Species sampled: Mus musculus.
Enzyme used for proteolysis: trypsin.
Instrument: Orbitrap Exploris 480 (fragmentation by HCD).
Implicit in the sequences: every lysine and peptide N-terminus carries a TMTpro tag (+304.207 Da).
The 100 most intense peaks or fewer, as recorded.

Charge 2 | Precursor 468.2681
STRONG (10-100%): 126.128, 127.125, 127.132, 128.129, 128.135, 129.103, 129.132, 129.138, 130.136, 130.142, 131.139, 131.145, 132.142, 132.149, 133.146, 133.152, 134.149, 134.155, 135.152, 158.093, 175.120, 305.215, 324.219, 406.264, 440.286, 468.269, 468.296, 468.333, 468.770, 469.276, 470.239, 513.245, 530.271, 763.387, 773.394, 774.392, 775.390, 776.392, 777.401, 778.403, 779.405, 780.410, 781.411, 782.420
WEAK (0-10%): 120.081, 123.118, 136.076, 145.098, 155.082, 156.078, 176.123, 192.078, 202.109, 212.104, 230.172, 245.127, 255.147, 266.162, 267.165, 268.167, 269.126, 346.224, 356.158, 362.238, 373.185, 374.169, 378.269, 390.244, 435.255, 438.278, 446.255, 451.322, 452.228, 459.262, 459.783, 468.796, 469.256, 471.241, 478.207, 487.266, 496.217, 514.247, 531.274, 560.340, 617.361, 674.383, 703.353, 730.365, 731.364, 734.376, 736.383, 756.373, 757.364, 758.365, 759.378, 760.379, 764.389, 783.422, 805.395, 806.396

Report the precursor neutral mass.
A neutral mass of 934.522 Da follows from (m/z − 1.00728) × 2.

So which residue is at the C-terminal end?
Arginine, i.e. R.

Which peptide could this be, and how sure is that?
TPGGGSR (probable)

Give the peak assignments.
468.27 = p^2, 132.15 = reporter ion, 131.14 = reporter ion, 133.15 = reporter ion, 133.15 = reporter ion, 131.15 = reporter ion, 134.15 = reporter ion, 134.16 = reporter ion, 135.15 = reporter ion, 132.14 = reporter ion, 128.13 = reporter ion, 127.13 = reporter ion, 129.14 = reporter ion, 128.14 = reporter ion, 175.12 = y1, 130.14 = reporter ion, 126.13 = reporter ion, 130.14 = reporter ion, 129.13 = reporter ion, 127.13 = reporter ion, 468.77 = p^2+i, 513.25 = y6-17, 530.27 = y6, 469.28 = p^2+2i, 158.09 = y1-17, 406.26 = b1, 305.22 = cleaved tag, 269.13 = internal PGGG, 531.27 = y6+i, 617.36 = b4, 212.10 = internal PGG, 176.12 = y1+i, 514.25 = y6-17+i, 674.38 = b5, 245.13 = y2-17, 560.34 = b3, 356.16 = internal PGGGS, 378.27 = a1, 459.26 = p-18^2

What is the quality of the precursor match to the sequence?
theoretical_mz=468.2651; error=+6.4 ppm.

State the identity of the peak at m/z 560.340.
The ion observed at m/z 560.340 is b3. It represents the first 3 residues (TPG), charge 1+.

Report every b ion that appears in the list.
b1, b3, b4 and b5.

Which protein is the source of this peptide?
Exocyst complex component 5 (Exoc5, Q3TPX4), residues 25 to 31.